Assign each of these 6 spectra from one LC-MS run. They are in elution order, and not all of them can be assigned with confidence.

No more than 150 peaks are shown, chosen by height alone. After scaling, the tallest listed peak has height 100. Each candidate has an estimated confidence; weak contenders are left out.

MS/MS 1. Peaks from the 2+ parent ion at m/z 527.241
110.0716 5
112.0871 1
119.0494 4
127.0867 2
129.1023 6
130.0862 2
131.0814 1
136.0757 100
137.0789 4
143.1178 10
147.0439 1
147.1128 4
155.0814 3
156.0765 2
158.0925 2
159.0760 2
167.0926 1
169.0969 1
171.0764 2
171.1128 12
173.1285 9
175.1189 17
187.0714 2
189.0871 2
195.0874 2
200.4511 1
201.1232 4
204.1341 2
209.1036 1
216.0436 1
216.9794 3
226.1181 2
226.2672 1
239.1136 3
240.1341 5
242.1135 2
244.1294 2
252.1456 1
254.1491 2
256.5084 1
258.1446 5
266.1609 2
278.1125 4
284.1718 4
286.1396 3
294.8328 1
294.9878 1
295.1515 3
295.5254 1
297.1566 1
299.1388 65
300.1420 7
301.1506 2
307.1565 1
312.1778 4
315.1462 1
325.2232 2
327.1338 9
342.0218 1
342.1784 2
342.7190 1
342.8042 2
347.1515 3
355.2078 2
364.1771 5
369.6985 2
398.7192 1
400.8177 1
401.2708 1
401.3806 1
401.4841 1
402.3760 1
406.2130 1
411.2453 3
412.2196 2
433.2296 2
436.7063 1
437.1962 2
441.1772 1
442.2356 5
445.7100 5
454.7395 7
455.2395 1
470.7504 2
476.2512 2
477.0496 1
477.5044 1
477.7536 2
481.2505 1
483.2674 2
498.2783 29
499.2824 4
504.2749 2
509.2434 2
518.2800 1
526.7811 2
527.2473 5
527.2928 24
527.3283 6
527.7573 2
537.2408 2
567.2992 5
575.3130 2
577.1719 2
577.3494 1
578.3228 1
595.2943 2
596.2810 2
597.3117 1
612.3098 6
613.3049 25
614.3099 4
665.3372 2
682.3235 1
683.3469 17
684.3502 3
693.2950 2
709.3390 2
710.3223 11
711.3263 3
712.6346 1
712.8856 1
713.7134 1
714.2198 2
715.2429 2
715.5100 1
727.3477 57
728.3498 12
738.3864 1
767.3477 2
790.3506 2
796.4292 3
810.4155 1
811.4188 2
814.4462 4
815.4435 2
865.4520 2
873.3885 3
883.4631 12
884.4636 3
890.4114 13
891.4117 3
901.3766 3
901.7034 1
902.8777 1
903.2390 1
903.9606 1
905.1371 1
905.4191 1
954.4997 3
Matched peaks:
m/z 110.0716: imm H
m/z 112.0871: imm R-NH3
m/z 136.0757: imm Y
m/z 137.0789: imm Y isotope
m/z 158.0925: y1-NH3
m/z 175.1189: y1
m/z 278.1125: int. YN
m/z 295.1515: y2-NH3
m/z 299.1388: a2
m/z 300.1420: a2 isotope
m/z 307.1565: y5^2+
m/z 312.1778: y2
m/z 327.1338: b2
m/z 364.1771: y6^2+
m/z 411.2453: y3
m/z 436.7063: y7-H2O^2+
m/z 437.1962: y7-NH3^2+
m/z 441.1772: b3
m/z 445.7100: y7^2+
m/z 481.2505: y4-NH3
m/z 498.2783: y4
m/z 499.2824: y4 isotope
m/z 595.2943: y5-H2O
m/z 596.2810: y5-NH3
m/z 613.3049: y5
m/z 614.3099: y5 isotope
m/z 709.3390: y6-H2O
m/z 710.3223: y6-NH3
m/z 711.3263: y6-NH3 isotope
m/z 727.3477: y6
m/z 728.3498: y6 isotope
m/z 873.3885: y7-NH3
m/z 890.4114: y7
m/z 891.4117: y7 isotope
ID: YYNN(deam)SVHR (99%)
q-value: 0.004 | Organism: Phaffia rhodozyma

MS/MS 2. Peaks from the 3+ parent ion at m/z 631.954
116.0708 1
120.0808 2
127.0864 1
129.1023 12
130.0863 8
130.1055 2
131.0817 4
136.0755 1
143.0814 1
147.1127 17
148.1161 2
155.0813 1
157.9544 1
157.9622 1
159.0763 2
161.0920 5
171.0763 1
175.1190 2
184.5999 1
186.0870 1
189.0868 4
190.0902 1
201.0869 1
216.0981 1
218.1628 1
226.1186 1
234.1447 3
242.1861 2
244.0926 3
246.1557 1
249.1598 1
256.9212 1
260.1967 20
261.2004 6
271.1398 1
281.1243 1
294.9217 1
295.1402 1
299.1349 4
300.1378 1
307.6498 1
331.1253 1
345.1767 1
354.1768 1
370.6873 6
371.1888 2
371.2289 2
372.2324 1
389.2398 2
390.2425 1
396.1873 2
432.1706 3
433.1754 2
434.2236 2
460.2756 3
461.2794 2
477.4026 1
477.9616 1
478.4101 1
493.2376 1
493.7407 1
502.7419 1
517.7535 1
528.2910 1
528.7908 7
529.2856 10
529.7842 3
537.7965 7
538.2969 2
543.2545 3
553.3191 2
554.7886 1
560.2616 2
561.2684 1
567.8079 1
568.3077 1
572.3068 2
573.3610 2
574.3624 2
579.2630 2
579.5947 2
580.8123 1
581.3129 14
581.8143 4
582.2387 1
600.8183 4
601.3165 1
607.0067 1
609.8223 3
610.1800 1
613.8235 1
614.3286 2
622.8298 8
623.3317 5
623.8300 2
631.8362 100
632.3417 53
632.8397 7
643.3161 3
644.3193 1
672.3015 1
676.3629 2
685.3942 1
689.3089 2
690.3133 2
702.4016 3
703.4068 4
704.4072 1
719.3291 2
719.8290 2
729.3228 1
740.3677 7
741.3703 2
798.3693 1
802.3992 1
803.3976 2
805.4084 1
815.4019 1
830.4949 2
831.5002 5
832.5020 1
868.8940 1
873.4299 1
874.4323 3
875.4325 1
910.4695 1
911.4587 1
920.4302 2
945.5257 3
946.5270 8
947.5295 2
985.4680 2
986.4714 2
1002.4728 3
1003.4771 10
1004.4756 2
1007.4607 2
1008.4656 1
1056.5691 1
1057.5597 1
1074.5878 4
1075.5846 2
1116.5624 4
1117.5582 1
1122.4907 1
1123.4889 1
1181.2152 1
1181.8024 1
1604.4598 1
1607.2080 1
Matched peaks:
m/z 120.0808: imm F
m/z 129.1023: y1-H2O
m/z 130.0863: y1-NH3
m/z 130.1055: y1-H2O isotope
m/z 131.0817: a2
m/z 147.1127: y1
m/z 148.1161: y1 isotope
m/z 159.0763: b2
m/z 234.1447: y2
m/z 295.1402: b4-H2O
m/z 345.1767: y3-H2O
m/z 434.2236: y4
m/z 579.2630: y16^3+
m/z 579.5947: y16^3+ isotope
m/z 676.3629: y5
m/z 719.3291: y12^2+
m/z 719.8290: y12^2+ isotope
m/z 805.4084: y6
m/z 920.4302: y7
m/z 1007.4607: y8
m/z 1008.4656: y8 isotope
m/z 1122.4907: y9
m/z 1123.4889: y9 isotope
ID: SAPGGSPFADSDEK(gg)AESK (99%)
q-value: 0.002 | Organism: Phaffia rhodozyma | Termini: one end was not made by the enzyme

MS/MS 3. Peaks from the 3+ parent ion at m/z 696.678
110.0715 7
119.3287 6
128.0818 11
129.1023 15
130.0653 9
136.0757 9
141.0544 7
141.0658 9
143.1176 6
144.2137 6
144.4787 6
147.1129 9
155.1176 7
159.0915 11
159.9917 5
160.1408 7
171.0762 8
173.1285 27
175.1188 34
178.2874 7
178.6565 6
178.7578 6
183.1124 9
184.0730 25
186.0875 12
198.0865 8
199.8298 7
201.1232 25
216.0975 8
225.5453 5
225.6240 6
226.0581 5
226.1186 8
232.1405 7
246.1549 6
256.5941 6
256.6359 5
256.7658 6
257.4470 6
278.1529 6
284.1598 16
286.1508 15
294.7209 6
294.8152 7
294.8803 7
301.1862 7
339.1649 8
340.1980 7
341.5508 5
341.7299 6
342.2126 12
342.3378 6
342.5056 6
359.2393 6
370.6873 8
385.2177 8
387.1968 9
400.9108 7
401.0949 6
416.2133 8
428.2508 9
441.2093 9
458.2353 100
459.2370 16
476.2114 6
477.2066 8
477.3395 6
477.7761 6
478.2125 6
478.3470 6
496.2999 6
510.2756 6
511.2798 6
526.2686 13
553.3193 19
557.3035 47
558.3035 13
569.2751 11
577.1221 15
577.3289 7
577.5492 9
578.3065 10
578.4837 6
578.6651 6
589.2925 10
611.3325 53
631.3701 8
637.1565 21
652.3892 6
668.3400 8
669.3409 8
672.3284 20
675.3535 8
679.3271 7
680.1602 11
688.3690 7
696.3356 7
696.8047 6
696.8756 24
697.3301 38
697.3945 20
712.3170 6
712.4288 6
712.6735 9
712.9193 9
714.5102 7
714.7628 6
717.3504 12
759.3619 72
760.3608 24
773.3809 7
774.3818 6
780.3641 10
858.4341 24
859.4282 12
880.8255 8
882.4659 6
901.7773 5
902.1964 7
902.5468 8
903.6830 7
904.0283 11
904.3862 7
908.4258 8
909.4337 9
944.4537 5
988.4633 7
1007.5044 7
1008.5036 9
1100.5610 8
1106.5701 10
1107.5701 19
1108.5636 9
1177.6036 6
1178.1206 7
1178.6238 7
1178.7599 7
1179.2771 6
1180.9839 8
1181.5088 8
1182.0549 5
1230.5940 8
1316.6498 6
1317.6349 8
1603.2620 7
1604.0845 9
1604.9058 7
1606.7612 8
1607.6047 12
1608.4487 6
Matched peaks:
m/z 173.1285: a2
m/z 175.1188: y1
m/z 183.1124: b2-H2O
m/z 198.0865: int. TGG-H2O
m/z 201.1232: b2
m/z 216.0975: int. TGG
m/z 284.1598: b3-H2O
m/z 416.2133: b5
m/z 441.2093: y4-NH3
m/z 458.2353: y4
m/z 459.2370: y4 isotope
m/z 557.3035: y5
m/z 558.3035: y5 isotope
m/z 672.3284: y6
m/z 759.3619: y7
m/z 760.3608: y7 isotope
m/z 780.3641: y13^2+
m/z 858.4341: y8
m/z 944.4537: y17^2+
m/z 988.4633: b10
m/z 1100.5610: y9
m/z 1230.5940: b11
m/z 1316.6498: y11
ID: ISTGGIDQSEK(gg)VSDVPADR (99%)
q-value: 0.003 | Organism: Phaffia rhodozyma | Termini: one end was not made by the enzyme

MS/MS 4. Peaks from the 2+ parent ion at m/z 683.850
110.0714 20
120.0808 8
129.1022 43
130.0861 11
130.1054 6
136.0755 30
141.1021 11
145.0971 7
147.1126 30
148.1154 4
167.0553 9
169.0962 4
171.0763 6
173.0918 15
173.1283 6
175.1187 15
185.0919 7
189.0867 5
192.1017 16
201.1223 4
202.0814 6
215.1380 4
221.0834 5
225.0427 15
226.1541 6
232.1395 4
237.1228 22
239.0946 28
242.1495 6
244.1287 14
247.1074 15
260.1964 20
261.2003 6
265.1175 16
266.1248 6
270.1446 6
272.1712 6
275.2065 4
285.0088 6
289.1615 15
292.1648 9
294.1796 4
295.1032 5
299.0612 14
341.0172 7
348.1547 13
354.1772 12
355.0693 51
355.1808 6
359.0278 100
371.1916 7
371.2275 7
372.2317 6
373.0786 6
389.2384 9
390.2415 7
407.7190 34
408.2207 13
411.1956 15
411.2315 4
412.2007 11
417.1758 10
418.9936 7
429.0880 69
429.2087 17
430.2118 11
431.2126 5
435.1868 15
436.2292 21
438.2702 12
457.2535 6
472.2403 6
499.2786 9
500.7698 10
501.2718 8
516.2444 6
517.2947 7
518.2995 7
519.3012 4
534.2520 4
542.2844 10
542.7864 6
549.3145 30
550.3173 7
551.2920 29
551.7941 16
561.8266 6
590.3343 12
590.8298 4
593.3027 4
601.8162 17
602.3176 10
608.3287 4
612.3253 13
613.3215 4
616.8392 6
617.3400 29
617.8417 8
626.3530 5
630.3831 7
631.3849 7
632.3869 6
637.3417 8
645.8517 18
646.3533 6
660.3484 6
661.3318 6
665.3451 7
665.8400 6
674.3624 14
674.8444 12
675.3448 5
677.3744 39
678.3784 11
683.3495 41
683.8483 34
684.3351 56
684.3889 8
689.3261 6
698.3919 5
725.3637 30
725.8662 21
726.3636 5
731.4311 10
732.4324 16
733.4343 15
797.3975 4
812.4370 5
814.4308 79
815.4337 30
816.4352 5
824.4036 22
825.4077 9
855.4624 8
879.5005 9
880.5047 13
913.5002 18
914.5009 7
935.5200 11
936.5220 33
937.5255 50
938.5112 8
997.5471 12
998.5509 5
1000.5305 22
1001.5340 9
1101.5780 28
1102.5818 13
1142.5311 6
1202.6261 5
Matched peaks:
m/z 110.0714: imm H
m/z 120.0808: imm F
m/z 136.0755: imm Y
m/z 175.1187: y1
m/z 232.1395: y2
m/z 237.1228: a2
m/z 247.1074: b2-H2O
m/z 265.1175: b2
m/z 289.1615: y3
m/z 348.1547: b3-H2O
m/z 407.7190: y7^2+
m/z 408.2207: y7^2+ isotope
m/z 435.1868: b4-H2O
m/z 436.2292: y4
m/z 457.2535: y8^2+
m/z 500.7698: y9^2+
m/z 501.2718: y9^2+ isotope
m/z 534.2520: b5-H2O
m/z 542.2844: y10-H2O^2+
m/z 542.7864: y10-H2O^2+ isotope
m/z 549.3145: y5
m/z 550.3173: y5 isotope
m/z 551.2920: y10^2+
m/z 551.7941: y10^2+ isotope
m/z 593.3027: y11-NH3^2+
m/z 601.8162: y11^2+
m/z 602.3176: y11^2+ isotope
m/z 660.3484: y6-NH3
m/z 661.3318: a6
m/z 677.3744: y6
m/z 678.3784: y6 isotope
m/z 683.3495: prec^2+
m/z 683.8483: prec^2+ isotope
m/z 689.3261: b6
m/z 797.3975: y7-NH3
m/z 814.4308: y7
m/z 815.4337: y7 isotope
m/z 816.4352: y7 2nd isotope
m/z 913.5002: y8
m/z 914.5009: y8 isotope
m/z 1000.5305: y9
m/z 1001.5340: y9 isotope
m/z 1101.5780: y10
m/z 1102.5818: y10 isotope
m/z 1202.6261: y11
ID: YTTSVHQLFGGR isolated at M+1 (99%)
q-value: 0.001 | Organism: Phaffia rhodozyma

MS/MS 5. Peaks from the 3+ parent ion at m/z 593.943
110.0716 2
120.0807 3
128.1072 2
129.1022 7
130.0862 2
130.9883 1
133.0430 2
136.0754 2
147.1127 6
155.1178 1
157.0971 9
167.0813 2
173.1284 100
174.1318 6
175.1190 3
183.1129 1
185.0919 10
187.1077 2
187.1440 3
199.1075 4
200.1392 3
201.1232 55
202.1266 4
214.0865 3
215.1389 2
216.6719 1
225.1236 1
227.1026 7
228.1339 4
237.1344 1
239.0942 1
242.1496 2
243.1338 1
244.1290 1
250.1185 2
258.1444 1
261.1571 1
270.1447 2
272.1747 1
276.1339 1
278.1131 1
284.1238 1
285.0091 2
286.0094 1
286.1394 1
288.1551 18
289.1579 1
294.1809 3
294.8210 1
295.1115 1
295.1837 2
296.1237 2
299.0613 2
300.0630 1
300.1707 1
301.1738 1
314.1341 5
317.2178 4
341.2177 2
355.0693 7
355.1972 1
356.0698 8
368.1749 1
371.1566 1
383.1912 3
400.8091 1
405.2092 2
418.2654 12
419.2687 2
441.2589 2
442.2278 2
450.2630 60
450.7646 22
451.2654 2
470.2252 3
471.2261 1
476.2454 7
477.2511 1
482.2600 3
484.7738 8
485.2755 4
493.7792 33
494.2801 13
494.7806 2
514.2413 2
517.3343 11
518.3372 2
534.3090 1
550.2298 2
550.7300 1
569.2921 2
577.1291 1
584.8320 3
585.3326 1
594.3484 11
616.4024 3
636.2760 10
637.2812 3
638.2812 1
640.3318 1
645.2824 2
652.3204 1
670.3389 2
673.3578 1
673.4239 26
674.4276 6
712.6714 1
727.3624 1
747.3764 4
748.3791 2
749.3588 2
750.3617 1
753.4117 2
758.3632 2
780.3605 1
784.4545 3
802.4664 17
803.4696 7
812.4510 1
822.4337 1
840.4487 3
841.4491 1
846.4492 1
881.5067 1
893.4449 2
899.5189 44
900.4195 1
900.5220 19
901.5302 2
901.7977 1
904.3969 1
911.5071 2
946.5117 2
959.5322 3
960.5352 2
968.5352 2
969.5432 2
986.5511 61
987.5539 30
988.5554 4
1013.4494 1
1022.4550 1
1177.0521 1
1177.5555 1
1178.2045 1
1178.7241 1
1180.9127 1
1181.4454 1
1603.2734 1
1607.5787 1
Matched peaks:
m/z 110.0716: imm H
m/z 133.0430: imm C(cam)
m/z 136.0754: imm Y
m/z 175.1190: y1
m/z 250.1185: a2
m/z 278.1131: b2
m/z 405.2092: y3
m/z 476.2454: y4
m/z 477.2511: y4 isotope
m/z 514.2413: b4
m/z 636.2760: y5
m/z 637.2812: y5 isotope
m/z 638.2812: y5 2nd isotope
m/z 645.2824: b5
m/z 749.3588: y6
m/z 750.3617: y6 isotope
m/z 758.3632: b6
m/z 1013.4494: b9-H2O
m/z 1022.4550: y9
ID: NYVHMLN(deam)GTLC(cam)ATER (80%) / other (20%)

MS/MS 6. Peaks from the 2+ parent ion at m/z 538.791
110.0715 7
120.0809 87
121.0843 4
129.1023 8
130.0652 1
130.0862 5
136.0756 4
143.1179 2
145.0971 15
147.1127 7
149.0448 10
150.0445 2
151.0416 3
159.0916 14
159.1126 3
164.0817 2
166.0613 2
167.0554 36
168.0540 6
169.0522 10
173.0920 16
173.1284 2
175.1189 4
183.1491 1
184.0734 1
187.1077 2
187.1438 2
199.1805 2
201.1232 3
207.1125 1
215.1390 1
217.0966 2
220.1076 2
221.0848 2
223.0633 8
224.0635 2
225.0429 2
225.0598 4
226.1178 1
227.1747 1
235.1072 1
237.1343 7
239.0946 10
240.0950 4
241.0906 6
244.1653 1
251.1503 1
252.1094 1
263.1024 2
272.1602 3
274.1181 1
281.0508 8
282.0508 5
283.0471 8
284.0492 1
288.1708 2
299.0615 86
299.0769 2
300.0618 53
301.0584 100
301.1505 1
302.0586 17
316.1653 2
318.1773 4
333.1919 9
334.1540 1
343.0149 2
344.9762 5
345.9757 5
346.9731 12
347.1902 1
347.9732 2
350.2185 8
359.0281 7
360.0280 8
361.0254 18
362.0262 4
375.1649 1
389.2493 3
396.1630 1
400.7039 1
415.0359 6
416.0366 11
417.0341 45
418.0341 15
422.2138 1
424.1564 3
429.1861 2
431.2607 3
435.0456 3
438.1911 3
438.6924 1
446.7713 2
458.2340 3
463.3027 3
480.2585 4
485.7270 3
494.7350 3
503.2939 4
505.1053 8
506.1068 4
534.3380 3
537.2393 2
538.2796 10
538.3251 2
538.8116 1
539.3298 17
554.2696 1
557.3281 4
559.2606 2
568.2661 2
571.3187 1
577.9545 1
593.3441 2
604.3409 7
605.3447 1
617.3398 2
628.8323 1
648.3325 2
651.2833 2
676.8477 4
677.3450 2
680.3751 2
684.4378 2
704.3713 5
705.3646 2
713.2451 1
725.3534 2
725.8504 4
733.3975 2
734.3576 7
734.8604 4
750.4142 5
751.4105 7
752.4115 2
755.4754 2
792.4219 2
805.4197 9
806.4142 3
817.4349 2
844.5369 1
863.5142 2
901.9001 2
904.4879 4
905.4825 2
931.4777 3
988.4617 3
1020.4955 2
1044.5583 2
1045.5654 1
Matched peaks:
m/z 129.1023: y1-H2O
m/z 130.0862: y1-NH3
m/z 145.0971: a2
m/z 147.1127: y1
m/z 159.0916: imm W
m/z 173.0920: b2
m/z 187.1077: y2-NH3
m/z 244.1653: a3
m/z 272.1602: b3
m/z 301.1505: y3-NH3
m/z 318.1773: y3
m/z 431.2607: y4
m/z 617.3398: y5
m/z 704.3713: y6
m/z 805.4197: y7
m/z 904.4879: y8
ID: TAVTSWLNGK (90%)
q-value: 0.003 | Organism: Phaffia rhodozyma | Termini: one end was not made by the enzyme

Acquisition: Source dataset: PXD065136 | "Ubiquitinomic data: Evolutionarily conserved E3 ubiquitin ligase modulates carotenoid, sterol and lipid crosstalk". Organism: Phaffia rhodozyma. Experimental condition: strain: CBS 6938; material: cells; time: 12 h culture; extract: K-ε-GG ubiquitin remnant peptide enrichment. Proteins were subjected to digestion with trypsin. Spectra were recorded on Q Exactive HF-X using HCD fragmentation.